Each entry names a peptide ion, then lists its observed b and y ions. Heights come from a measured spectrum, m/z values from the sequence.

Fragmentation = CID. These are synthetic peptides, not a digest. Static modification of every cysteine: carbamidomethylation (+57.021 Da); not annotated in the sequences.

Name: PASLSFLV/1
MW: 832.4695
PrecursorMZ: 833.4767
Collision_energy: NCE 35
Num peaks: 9
256.129 4 b3+
369.213 9 b4+
378.239 1 y3+
456.245 13 b5+
465.271 2 y4+
578.355 4 y5+
603.314 45 b6+
665.387 5 y6+
716.398 100 b7+

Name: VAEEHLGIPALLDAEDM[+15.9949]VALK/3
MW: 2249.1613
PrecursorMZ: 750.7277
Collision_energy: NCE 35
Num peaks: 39
260.197 13 y2+
300.155 1 b3+
331.234 12 y3+
430.302 10 y4+
446.726 2 y8++
473.753 1 b9++
504.239 3 y9++
509.272 10 b10++
560.781 13 y10++
566.257 45 b5+
577.338 7 y5+
617.323 5 y11++
622.356 45 b12++
652.842 2 y12++
679.869 41 b13++
692.365 33 y6+
701.368 35 y13++
715.388 45 b14++
736.362 4 b7+
779.909 19 b15++
821.407 43 y7+
837.423 7 b16++
842.963 2 y16++
849.446 38 b8+
892.444 33 y8+
911.493 20 y17++
946.499 7 b9+
960.475 37 b18++
976.014 2 y18++
995.993 88 b19++
1007.471 56 y9+
1017.536 11 b10+
1040.535 2 y19++
1052.535 100 b20++
1076.054 1 y20++
1120.555 12 y10+
1130.620 19 b11+
1243.704 3 b12+
1358.731 1 b13+

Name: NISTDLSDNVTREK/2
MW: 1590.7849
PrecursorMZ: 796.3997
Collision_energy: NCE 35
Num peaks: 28
228.134 3 b2+
276.155 2 y2+
315.166 3 b3+
431.225 1 y7++
432.257 7 y3+
531.241 18 b5+
533.304 19 y4+
588.796 5 y10++
632.373 7 y5+
639.320 10 y11++
644.325 8 b6+
682.836 100 y12++
723.347 2 b13++
731.357 4 b7+
739.378 14 y13++
746.416 71 y6+
846.384 10 b8+
861.442 19 y7+
948.474 52 y8+
960.427 1 b9+
1059.495 5 b10+
1061.559 49 y9+
1160.543 3 b11+
1176.585 20 y10+
1277.633 16 y11+
1316.644 8 b12+
1364.665 42 y12+
1445.687 10 b13+

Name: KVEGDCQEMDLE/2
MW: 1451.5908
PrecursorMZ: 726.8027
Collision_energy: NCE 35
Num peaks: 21
261.145 8 y2+
357.213 5 b3+
376.171 6 y3+
414.235 1 b4+
473.700 1 b8++
507.212 9 y4+
529.262 8 b5+
539.221 2 b9++
596.734 50 b10++
636.255 8 y5+
653.276 100 b11++
689.292 6 b6+
764.313 2 y6+
817.351 11 b7+
924.344 6 y7+
946.393 21 b8+
1077.434 31 b9+
1096.392 6 y9+
1192.461 36 b10+
1225.435 6 y10+
1305.545 11 b11+

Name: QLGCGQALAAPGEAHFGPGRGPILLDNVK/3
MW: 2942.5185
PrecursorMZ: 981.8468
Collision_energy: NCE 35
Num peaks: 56
351.213 2 y6++
360.224 7 y3+
407.755 4 y7++
456.282 2 y8++
475.251 3 y4+
484.792 1 y9++
516.224 8 b5+
588.335 5 y5+
591.354 2 y11++
639.880 3 y12++
644.282 2 b6+
668.391 12 y13++
701.419 8 y6+
715.319 4 b7+
731.349 2 b15++
741.925 7 y14++
804.883 9 b16++
810.454 11 y15++
814.503 6 y7+
828.403 12 b8+
833.394 6 b17++
845.973 18 y16++
881.920 20 b18++
899.440 7 b9+
910.431 22 b19++
911.556 7 y8+
939.005 17 y18++
968.578 6 y9+
970.477 66 b10+
987.531 15 y19++
988.481 8 b20++
1016.992 2 b21++
1023.050 71 y20++
1058.568 100 y21++
1065.519 4 b22++
1067.530 2 b11+
1115.111 69 y22++
1122.061 5 b23++
1124.552 6 b12+
1150.629 54 y23++
1178.603 7 b24++
1181.700 5 y11+
1214.658 11 y24++
1235.145 8 b25++
1243.169 24 y25++
1253.594 6 b13+
1278.753 6 y12+
1292.658 10 b26++
1323.184 4 y26++
1324.631 5 b14+
1335.774 8 y13+
1349.680 6 b27++
1351.695 40 y27++
1399.214 6 b28++
1461.690 2 b15+
1482.843 3 y14+

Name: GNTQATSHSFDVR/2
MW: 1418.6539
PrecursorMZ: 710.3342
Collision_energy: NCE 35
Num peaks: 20
274.187 58 y2+
389.214 2 y3+
472.215 2 b5+
510.249 1 y9++
536.283 3 y4+
574.278 4 y10++
623.315 13 y5+
624.802 13 y11++
660.295 2 b7+
681.823 5 y12++
760.374 10 y6+
797.354 7 b8+
847.406 15 y7+
884.386 4 b9+
948.453 19 y8+
1019.490 14 y9+
1031.454 2 b10+
1146.481 100 b11+
1147.549 19 y10+
1245.549 5 b12+

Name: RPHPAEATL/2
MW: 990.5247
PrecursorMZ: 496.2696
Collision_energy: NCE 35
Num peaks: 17
233.150 4 y2+
254.161 100 b2+
304.187 1 y3+
344.680 1 b6++
380.198 10 b7++
391.220 8 b3+
418.219 2 y8++
430.722 31 b8++
433.229 1 y4+
488.273 8 b4+
504.266 2 y5+
559.310 3 b5+
601.319 9 y6+
688.353 4 b6+
738.378 74 y7+
759.390 8 b7+
860.437 2 b8+

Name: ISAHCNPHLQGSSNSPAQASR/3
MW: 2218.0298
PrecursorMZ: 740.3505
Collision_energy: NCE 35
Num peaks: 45
262.151 4 y2+
315.172 3 y6++
333.188 7 y3+
390.677 2 b7++
409.219 11 b4+
415.709 2 y8++
459.206 28 b8++
461.247 5 y4+
502.741 7 y10++
515.748 37 b9++
531.252 1 y11++
532.284 5 y5+
569.250 14 b5+
579.777 34 b10++
595.281 11 y12++
608.288 16 b11++
629.337 70 y6+
651.823 37 y13++
683.293 26 b6+
695.320 14 b13++
716.369 30 y7+
720.353 31 y14++
752.341 6 b14++
768.879 53 y15++
780.346 6 b7+
795.858 34 b15++
825.901 15 y16++
830.411 32 y8+
844.384 2 b16++
879.902 5 b17++
905.916 100 y17++
917.405 62 b8+
943.932 10 b18++
974.446 42 y18++
979.450 11 b19++
1004.476 21 y10+
1009.964 27 y19++
1022.966 4 b20++
1030.489 14 b9+
1053.480 9 y20++
1061.497 74 y11+
1158.547 2 b10+
1189.556 36 y12+
1302.601 15 b12+
1536.751 1 y15+

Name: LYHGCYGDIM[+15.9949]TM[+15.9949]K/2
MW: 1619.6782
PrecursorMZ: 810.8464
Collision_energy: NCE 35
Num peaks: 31
294.148 2 y2+
395.196 4 y3+
397.668 1 b6++
414.214 19 b3+
471.235 7 b4+
483.692 2 b8++
495.717 2 y8++
540.234 3 b9++
542.231 6 y4+
575.732 2 y9++
604.243 3 y10++
613.752 1 b10++
631.266 17 b5+
655.315 21 y5+
664.276 13 b11++
672.773 100 y11++
737.794 12 b12++
754.304 16 y12++
770.342 25 y6+
794.329 21 b6+
827.364 15 y7+
851.350 3 b7+
966.377 26 b8+
990.427 8 y8+
1079.462 18 b9+
1150.458 13 y9+
1207.479 39 y10+
1226.497 7 b10+
1327.545 2 b11+
1344.538 3 y11+
1474.580 3 b12+

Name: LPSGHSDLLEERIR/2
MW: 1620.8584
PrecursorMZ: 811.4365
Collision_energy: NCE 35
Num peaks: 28
288.203 4 y2+
347.661 1 b7++
444.304 12 y3+
464.782 7 y7++
492.257 7 b5+
522.296 1 y8++
565.812 1 y9++
573.347 27 y4+
579.289 4 b6+
634.341 8 y10++
662.852 26 y11++
667.839 5 b12++
694.315 67 b7+
702.389 6 y5+
706.368 69 y12++
724.381 8 b13++
754.894 15 y13++
815.473 2 y6+
920.484 9 b9+
928.557 100 y7+
1043.584 5 y8+
1049.526 18 b10+
1130.616 5 y9+
1178.569 12 b11+
1267.675 1 y10+
1334.670 4 b12+
1411.729 2 y12+
1447.754 8 b13+

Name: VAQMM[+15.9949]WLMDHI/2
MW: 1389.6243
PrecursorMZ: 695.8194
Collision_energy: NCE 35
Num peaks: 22
269.161 9 y2+
299.171 10 b3+
314.660 1 y5++
384.188 23 y3+
430.212 2 b4+
481.217 7 y7++
515.228 90 y4+
546.737 7 y8++
577.247 27 b5+
610.767 76 y9++
628.312 34 y5+
630.272 100 b10++
646.285 32 y10++
763.327 14 b6+
814.392 47 y6+
876.411 43 b7+
961.427 28 y7+
1007.451 23 b8+
1092.468 42 y8+
1122.478 7 b9+
1220.526 8 y9+
1259.537 2 b10+